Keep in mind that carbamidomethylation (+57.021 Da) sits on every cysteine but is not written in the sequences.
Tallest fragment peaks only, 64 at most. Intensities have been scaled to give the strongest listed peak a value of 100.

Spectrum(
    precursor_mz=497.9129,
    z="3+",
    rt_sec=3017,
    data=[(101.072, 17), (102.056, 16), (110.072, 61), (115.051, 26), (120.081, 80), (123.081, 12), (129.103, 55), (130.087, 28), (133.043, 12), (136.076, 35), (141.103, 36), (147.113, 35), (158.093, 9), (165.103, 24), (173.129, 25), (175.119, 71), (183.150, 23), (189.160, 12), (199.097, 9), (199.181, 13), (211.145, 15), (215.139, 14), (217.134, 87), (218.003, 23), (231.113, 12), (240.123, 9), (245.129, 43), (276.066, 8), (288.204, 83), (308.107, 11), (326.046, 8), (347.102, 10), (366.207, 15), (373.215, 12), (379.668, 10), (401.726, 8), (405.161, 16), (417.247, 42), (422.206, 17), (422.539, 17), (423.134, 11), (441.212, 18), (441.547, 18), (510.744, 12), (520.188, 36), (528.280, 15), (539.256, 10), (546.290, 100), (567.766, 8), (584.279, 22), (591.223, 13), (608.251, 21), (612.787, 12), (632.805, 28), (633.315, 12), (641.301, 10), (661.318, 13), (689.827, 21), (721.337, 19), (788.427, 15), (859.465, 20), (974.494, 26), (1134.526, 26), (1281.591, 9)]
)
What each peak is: 102.06 = imm(E); 120.08 = imm(F); 133.04 = imm(C(cam)); 158.09 = y1-NH3; 175.12 = y1; 183.15 = a2; 211.15 = b2; 288.20 = y2; 347.10 = int. CDA; 405.16 = int. PFC; 417.25 = y3; 423.13 = int. FCD; 520.19 = int. PFCD; 528.28 = y4-H2O; 546.29 = y4; 567.77 = y8++; 591.22 = int. PFCDA; 641.30 = y9++; 689.83 = y10++; 788.43 = y5; 859.47 = y6; 974.49 = y7; 1134.53 = y8; 1281.59 = y9
Peptide candidates:
* IPFCDAK(+114.04)EEIR, 0.99
PTMs: a diglycine remnant of ubiquitin on K7
Mass error: -1.3 ppm
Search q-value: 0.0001
Source protein: Stearoyl-CoA desaturase 5 (SCD5, Q86SK9)
Residues: 11-21
Neutral mass: 1490.717 Da

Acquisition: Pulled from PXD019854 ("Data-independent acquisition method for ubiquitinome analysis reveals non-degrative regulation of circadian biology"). The biological material was derived from Homo sapiens. Sample conditions: strain: U2OS; material: cells; treatment: MG132 (proteasome inhibitor); dose: 10 µM; time: 4 h; medium: DMEM with 10% fetal bovine serum; extract: diGly (K-ε-GG) antibody enrichment; fraction: pool P2. Proteolysis: trypsin. Instrument = Q Exactive; fragmentation = HCD.